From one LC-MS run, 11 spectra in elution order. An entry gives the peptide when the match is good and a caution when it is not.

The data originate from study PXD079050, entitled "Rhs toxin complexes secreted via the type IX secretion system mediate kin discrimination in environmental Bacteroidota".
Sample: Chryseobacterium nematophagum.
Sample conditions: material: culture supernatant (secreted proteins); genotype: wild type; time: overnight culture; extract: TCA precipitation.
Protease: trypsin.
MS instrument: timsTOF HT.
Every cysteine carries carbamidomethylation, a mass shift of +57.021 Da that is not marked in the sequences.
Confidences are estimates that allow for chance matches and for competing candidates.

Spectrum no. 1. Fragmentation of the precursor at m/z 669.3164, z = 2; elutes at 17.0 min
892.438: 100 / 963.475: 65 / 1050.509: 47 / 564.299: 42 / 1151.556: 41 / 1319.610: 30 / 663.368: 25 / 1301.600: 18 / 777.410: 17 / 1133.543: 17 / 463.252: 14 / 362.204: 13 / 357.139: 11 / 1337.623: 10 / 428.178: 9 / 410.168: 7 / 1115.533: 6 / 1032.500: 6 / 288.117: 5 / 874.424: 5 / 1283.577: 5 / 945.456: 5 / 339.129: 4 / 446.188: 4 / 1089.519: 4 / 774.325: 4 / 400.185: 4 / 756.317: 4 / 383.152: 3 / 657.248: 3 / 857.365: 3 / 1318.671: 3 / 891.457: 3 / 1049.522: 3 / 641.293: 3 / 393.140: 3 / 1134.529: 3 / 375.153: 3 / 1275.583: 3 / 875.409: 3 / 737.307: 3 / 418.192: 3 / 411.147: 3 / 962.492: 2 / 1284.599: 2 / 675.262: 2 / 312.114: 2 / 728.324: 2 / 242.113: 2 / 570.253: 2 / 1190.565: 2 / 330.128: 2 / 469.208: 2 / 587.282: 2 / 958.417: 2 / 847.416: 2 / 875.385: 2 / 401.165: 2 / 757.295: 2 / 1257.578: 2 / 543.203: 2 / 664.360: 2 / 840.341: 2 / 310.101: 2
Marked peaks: y(3) at 362.204, y(4) at 463.252, y(5) at 564.299, y(6) at 663.368, y(7) at 777.410, y(8) at 892.438, y(9) at 963.475, y(10) at 1050.509, y(11) at 1151.556, b(3) at 288.117, b(4) at 375.153, b(5) at 446.188, b(7) at 675.262, b(8) at 774.325, y(8)-H2O at 874.424, y(8)-NH3 at 875.409, y(10)-H2O at 1032.500, y(11)-H2O at 1133.543, y(11)-NH3 at 1134.529, b(4)-H2O at 357.139, b(5)-H2O at 428.178, b(6)-H2O at 543.203, b(7)-H2O at 657.248, b(8)-H2O at 756.317, b(8)-NH3 at 757.295, b(9)-H2O at 857.365, b(10)-H2O at 958.417, a(5) at 418.192, p at 1337.623, internal-AN(deam)NV at 400.185
Suggested sequence: GETSAN(deam)NVTTSQK, 98%
Mods: deamidation on N6 | Intensity explained: 77% | Organism: Chryseobacterium nematophagum | Precursor neutral mass: 1336.618 Da

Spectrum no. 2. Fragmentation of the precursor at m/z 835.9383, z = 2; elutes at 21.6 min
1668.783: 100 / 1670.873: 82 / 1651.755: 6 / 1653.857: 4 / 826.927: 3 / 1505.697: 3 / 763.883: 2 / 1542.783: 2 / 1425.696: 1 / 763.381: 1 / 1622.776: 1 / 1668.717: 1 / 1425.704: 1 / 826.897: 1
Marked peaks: y(14) at 1542.783, b(13) at 1425.696, y(14)-NH3++ at 763.381, p-H2O++ at 826.927, p at 1670.873, y(14)-NH3++ M+1 at 763.883
Suggested sequence: KQ(deam)TGTISQQLHSDVK, 25% or KQTGTISQ(deam)QLHSDVK, 10% or KQTGTISQQ(deam)LHSDVK, 10%
Precursor neutral mass: 1669.862 Da

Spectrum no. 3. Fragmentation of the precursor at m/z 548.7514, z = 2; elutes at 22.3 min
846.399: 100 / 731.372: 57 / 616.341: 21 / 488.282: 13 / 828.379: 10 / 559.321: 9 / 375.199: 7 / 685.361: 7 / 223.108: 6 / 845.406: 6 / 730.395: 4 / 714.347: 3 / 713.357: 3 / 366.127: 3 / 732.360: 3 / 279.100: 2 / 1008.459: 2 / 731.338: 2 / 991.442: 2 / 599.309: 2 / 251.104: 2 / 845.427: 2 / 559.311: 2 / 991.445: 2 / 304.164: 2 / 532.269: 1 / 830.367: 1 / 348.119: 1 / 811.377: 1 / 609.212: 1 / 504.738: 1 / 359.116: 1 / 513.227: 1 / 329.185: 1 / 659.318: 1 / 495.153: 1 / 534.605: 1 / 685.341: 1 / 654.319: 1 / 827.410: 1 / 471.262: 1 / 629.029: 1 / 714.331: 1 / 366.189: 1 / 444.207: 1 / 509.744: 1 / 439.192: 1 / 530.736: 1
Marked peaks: y(2) at 304.164, y(3) at 375.199, y(4) at 488.282, y(5) at 559.321, y(6) at 616.341, y(7) at 731.372, y(7)++ at 366.189, y(8) at 846.399, b(2) at 251.104, b(3) at 366.127, b(6) at 609.212, y(4)-NH3 at 471.262, y(6)-NH3 at 599.309, y(7)-H2O at 713.357, y(7)-NH3 at 714.347, y(8)-H2O at 828.379, y(9)-H2O at 991.445, b(3)-H2O at 348.119, a(2) at 223.108, internal-YD at 279.100
Suggested sequence: SYDN(deam)GALAER, 99%
Mods: deamidation on N4 | Intensity explained: 83% | Organism: Chryseobacterium nematophagum | Precursor neutral mass: 1095.488 Da

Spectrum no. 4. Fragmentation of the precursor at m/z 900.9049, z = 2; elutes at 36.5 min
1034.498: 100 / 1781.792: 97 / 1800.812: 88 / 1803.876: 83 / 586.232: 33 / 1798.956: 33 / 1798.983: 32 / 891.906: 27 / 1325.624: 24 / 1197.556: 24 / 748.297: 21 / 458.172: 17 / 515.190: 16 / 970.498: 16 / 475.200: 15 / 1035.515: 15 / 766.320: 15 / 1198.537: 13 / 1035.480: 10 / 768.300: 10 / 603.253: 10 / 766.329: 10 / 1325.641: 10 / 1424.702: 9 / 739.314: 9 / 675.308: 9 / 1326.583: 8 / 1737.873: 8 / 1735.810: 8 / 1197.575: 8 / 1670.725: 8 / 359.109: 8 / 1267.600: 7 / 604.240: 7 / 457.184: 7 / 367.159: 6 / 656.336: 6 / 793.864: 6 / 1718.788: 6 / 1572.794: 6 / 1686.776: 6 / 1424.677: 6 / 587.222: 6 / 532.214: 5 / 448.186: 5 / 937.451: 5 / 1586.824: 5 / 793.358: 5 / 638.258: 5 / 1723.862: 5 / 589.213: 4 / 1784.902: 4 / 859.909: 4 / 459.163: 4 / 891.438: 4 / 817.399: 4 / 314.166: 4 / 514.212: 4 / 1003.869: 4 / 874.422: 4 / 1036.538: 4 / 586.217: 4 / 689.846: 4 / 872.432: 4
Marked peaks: y(7) at 937.451, y(8) at 1034.498, y(9) at 1197.556, y(11) at 1325.624, y(12) at 1424.702, b(4) at 475.200, b(5) at 532.214, b(6) at 603.253, b(7) at 766.320, y(8)-CH4SO at 970.498, b(3)-NH3 at 359.109, b(4)-H2O at 457.184, b(4)-NH3 at 458.172, b(5)-H2O at 514.212, b(5)-NH3 at 515.190, b(6)-NH3 at 586.232, b(7)-H2O at 748.297, p-NH3++ at 891.906
Suggested sequence: QSCVGAYPM(ox)ECLQIK isolated at M+1, 80%
Precursor neutral mass: 1799.795 Da (M+1 peak)

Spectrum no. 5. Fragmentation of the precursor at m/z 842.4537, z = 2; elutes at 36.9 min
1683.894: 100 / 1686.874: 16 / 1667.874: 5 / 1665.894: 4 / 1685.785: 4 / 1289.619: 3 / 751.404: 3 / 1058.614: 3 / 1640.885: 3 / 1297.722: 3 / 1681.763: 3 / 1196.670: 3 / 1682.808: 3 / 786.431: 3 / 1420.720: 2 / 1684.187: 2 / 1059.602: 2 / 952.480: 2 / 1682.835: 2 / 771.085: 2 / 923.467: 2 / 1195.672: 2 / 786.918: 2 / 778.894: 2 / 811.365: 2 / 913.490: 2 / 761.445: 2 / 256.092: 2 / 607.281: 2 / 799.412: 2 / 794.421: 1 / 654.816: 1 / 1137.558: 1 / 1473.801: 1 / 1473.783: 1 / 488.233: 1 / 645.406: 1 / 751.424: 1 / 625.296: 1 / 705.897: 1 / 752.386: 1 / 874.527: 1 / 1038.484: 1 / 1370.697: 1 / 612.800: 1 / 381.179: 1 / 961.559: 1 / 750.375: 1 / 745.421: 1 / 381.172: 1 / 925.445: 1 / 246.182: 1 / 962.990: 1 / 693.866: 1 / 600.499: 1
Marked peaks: y(2) at 246.182, y(7) at 761.445, y(8) at 874.527, y(10) at 1059.602, y(11) at 1196.670, y(12) at 1297.722, y(13)++ at 705.897, b(5) at 488.233, b(6) at 625.296, b(9) at 923.467, b(10) at 1038.484, b(11) at 1137.558, b(12)++ at 612.800, b(3)-H2O at 256.092, b(6)-H2O at 607.281, b(13)-NH3++ at 654.816, b(14)-H2O at 1420.720, p at 1683.894
Suggested sequence: SGEITHGQIN(deam)VSTLVK, 90%
Mods: deamidation on N10 | Intensity explained: 59% | Organism: Chryseobacterium nematophagum | Precursor neutral mass: 1682.893 Da

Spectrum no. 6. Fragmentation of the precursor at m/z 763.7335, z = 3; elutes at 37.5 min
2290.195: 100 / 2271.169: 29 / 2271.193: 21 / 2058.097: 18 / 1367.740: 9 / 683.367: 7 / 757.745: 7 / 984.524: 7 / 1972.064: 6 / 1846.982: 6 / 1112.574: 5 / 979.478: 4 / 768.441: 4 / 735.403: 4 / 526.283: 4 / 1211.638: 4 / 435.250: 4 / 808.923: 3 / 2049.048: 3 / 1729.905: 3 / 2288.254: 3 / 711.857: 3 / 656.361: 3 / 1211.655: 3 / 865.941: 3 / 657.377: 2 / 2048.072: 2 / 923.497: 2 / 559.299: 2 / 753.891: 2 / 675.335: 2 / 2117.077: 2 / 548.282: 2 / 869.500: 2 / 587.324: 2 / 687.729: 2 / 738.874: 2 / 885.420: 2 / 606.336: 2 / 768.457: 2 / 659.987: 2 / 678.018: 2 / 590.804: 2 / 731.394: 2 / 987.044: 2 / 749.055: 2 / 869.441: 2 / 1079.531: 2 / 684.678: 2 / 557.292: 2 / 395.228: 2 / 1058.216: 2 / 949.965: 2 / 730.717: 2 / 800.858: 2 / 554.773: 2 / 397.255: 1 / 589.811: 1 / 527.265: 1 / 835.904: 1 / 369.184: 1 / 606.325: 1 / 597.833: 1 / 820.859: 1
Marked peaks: y(6) at 768.441, y(7) at 869.500, y(7)++ at 435.250, y(8) at 984.524, y(9) at 1112.574, y(10) at 1211.655, y(10)++ at 606.325, y(12) at 1367.740, y(15)++ at 865.941, y(17) at 1972.064, b(5) at 559.299, b(9) at 979.478, y(9)-NH3++ at 548.282, b(15)-H2O++ at 808.923
Suggested sequence: TESKLDFTGVVQN(deam)TITNHKR, 85%
Mods: deamidation on N13 | Intensity explained: 16% | Organism: Chryseobacterium nematophagum | Precursor neutral mass: 2288.179 Da

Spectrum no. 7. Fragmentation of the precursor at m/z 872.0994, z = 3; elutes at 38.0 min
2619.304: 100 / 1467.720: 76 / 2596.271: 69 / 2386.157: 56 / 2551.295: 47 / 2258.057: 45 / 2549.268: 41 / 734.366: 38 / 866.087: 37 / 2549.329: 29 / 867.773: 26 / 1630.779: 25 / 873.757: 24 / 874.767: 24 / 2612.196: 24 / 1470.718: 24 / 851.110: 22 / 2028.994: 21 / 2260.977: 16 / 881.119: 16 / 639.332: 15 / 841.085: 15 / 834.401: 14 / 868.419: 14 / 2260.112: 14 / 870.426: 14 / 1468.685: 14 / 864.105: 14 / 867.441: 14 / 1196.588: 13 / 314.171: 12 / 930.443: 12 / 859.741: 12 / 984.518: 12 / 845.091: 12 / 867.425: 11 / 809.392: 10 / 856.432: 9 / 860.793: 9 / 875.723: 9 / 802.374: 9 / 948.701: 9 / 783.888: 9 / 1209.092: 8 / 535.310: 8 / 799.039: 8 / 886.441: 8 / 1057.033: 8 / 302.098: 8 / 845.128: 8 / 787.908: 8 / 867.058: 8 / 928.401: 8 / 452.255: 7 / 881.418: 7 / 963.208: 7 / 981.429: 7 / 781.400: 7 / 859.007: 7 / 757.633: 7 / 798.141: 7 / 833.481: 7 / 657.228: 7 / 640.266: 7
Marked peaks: none
Suggested sequence: unknown
Precursor neutral mass: 2613.276 Da

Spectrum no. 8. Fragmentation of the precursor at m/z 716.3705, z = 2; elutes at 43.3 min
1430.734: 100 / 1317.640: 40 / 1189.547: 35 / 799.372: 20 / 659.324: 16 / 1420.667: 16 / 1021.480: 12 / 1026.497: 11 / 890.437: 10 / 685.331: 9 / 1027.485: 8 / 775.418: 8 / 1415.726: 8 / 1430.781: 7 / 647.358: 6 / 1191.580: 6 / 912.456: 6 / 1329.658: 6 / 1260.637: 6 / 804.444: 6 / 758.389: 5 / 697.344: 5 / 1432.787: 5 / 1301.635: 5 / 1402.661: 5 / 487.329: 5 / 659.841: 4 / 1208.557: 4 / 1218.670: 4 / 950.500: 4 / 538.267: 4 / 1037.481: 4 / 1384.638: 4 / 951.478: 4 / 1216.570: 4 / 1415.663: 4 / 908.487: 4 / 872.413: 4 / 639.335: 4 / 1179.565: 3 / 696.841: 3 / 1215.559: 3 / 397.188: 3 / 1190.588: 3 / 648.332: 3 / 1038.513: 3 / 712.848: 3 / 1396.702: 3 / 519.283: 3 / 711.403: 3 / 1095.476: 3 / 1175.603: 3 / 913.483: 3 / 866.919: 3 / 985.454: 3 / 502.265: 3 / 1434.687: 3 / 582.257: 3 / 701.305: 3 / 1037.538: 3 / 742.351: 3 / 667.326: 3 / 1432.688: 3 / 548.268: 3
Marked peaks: y(4) at 538.267, y(5) at 685.331, y(6) at 799.372, y(7) at 912.456, y(8) at 1026.497, y(9) at 1189.547, y(10) at 1317.640, y(10)++ at 659.324, b(4) at 519.283, y(5)-H2O at 667.326, b(4)-NH3 at 502.265, p at 1430.734
Suggested sequence: IKYNINFFESR isolated at M+1, 80%
Precursor neutral mass: 1430.726 Da (M+1 peak)

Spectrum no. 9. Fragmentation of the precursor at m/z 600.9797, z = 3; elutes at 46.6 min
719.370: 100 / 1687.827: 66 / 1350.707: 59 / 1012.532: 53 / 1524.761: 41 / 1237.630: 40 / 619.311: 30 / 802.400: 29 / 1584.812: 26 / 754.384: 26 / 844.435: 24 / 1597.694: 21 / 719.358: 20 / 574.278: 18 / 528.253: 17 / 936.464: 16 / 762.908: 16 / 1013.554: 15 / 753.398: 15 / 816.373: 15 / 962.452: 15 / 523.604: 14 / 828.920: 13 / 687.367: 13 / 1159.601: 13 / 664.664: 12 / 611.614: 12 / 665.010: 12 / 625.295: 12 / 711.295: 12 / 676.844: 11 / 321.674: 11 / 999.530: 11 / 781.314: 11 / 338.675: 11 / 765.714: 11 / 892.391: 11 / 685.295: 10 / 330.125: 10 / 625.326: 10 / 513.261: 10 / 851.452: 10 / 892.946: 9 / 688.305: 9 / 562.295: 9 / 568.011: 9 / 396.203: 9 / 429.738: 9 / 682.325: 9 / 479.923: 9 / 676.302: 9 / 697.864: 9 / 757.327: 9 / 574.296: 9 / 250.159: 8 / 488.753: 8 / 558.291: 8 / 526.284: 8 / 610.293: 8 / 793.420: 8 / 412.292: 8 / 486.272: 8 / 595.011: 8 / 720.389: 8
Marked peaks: y(5) at 574.278, y(6) at 687.367, y(7) at 802.400, y(9) at 1012.532, y(10) at 1159.601, y(13) at 1524.761, y(14) at 1687.827, y(14)++ at 844.435, b(8) at 999.530, y(13)-NH3++ at 754.384, b(5)-NH3 at 625.295, internal-PIDIS at 526.284
Suggested sequence: IYQ(deam)VHFPIDISNQ(deam)PK, 50% or IYQ(deam)VHFPIDISN(deam)QPK, 40%
Organism: Chryseobacterium nematophagum | Precursor neutral mass: 1799.917 Da

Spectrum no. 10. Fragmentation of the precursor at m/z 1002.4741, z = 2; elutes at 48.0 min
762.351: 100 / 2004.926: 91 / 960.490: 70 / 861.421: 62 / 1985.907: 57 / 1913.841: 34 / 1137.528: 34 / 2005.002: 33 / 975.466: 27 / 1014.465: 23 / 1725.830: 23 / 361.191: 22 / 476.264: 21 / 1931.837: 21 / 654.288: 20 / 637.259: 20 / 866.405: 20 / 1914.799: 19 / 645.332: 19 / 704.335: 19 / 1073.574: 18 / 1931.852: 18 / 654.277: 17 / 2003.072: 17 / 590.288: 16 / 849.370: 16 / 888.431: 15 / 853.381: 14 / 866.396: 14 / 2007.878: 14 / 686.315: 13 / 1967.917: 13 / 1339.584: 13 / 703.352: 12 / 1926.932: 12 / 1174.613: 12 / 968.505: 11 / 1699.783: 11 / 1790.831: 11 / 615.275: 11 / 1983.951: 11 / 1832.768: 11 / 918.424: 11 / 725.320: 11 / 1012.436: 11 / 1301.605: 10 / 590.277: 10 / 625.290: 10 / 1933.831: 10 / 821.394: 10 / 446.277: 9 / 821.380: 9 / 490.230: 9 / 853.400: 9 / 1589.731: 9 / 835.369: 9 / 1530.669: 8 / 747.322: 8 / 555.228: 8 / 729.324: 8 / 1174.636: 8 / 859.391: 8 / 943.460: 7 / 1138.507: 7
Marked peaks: y(5) at 645.332, y(7) at 888.431, y(8) at 975.466, y(9) at 1138.507, y(10) at 1301.605, y(12) at 1530.669, y(14) at 1790.831, b(3) at 361.191, b(6) at 703.352, b(7) at 866.405, b(6)-NH3 at 686.315, b(7)-NH3 at 849.370, b(8)-NH3 at 1012.436
Suggested sequence: VNFIN(deam)NYYSGWNENIR, 65% or VNFINN(deam)YYSGWNENIR, 35%
Organism: Chryseobacterium nematophagum | Precursor neutral mass: 2002.934 Da

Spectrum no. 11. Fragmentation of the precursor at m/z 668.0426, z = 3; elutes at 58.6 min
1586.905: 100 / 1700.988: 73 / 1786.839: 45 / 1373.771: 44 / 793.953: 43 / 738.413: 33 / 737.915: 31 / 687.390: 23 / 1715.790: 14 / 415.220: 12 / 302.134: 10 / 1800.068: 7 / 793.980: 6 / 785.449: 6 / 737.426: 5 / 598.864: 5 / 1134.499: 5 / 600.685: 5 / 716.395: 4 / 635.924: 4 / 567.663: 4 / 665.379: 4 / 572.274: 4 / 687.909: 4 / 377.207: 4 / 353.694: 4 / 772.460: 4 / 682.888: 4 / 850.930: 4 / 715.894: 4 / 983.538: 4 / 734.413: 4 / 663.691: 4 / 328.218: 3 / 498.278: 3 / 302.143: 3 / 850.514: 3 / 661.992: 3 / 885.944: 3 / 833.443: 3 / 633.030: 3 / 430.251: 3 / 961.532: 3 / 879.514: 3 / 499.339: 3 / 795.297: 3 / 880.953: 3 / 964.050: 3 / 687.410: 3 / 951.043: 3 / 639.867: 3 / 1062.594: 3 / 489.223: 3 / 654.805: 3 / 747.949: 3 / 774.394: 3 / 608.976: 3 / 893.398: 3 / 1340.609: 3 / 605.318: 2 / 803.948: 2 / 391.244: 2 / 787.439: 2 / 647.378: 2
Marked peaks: y(3) at 391.244, y(7) at 833.443, y(8) at 961.532, y(9) at 1062.594, y(12) at 1373.771, y(12)++ at 687.390, y(13)++ at 737.915, y(15) at 1700.988, y(16) at 1800.068, b(3) at 302.134, b(4) at 415.220, y(14)-H2O++ at 785.449, y(13)++ M+1 at 738.413
Suggested sequence: SDVIITPTITKDIVN(deam)IMK, 65%
Precursor neutral mass: 2001.106 Da